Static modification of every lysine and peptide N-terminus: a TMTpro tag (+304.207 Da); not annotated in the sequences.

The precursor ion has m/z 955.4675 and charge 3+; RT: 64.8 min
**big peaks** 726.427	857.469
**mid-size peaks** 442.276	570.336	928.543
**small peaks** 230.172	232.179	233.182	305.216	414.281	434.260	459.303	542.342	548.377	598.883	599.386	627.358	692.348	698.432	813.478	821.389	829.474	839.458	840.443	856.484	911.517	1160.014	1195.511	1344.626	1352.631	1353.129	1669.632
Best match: EEEEEEDEDDDSKEPK 0.90
Theoretical neutral mass: 2863.3552 Da
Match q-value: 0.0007
From protein: Chromodomain-helicase-DNA-binding protein 4 (Chd4, Q6PDQ2)
Organism: Mus musculus
Measured neutral mass: 2863.381 Da
Peak identities: 548.377 y2; 598.883 y5^2; 434.260 b1; 692.348 b3; 821.389 b4; 305.216 tag ion; 599.386 y5^2 M+1

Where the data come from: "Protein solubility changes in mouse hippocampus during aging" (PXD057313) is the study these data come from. The sample derives from Mus musculus. Conditions of this sample: run type: fraction series; material: hippocampus; fraction: 8. Proteolysis: trypsin. Fragmentation was carried out by HCD, with Orbitrap Exploris 480 as the instrument.